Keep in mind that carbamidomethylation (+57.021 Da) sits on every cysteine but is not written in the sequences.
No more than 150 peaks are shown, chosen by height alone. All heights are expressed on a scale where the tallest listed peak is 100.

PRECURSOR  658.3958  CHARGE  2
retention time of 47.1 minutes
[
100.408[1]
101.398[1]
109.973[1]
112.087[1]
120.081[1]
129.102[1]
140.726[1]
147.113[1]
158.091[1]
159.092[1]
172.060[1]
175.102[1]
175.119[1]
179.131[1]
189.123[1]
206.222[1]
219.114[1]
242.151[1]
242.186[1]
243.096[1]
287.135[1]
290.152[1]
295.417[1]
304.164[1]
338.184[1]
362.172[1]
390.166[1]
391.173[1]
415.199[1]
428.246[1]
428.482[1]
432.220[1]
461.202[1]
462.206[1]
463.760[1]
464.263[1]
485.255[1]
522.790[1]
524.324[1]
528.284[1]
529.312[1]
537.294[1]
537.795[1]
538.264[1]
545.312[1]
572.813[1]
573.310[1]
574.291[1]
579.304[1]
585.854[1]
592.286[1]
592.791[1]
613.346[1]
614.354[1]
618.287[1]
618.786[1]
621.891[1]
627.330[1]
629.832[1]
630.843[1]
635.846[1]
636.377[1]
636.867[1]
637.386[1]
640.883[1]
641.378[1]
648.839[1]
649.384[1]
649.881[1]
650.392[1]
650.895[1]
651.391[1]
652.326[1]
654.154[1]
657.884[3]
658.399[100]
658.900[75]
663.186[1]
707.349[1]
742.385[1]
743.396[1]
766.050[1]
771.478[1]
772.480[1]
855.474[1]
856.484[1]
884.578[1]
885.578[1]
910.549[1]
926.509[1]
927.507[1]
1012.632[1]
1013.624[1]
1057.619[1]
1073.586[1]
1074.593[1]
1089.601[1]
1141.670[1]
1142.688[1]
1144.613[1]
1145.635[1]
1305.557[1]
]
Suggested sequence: GALFRLLLQER [0.99]
Formula: C60H102N18O15
Calculated mass: 1314.7772 Da
Mass error: -0.1 ppm
Neutral mass: 1314.777 Da
Annotation:
  112.087 R-NH3 immonium
  120.081 F immonium
  158.091 y1-NH3+
  175.119 y1+
  242.151 b3+
  287.135 y2-NH3+
  304.164 y2+
  415.199 y3-NH3+
  432.220 y3+
  528.284 b5-NH3+
  529.312 y8-NH3++
  545.312 b5+
  585.854 y9-NH3++
  641.378 b6-NH3+
  649.384 precursor-H2O++
  649.881 precursor-NH3++
  658.399 precursor++
  658.900 precursor++ iso1
  771.478 b7+
  772.480 b7+ iso1
  884.578 b8+
  885.578 b8+ iso1
  910.549 y7-NH3+
  1012.632 b9+
  1057.619 y8-NH3+
  1141.670 b10+

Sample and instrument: Sample conditions: run type: standard. Tandem mass spectra were obtained by HCD. The sample consists of synthetic peptides.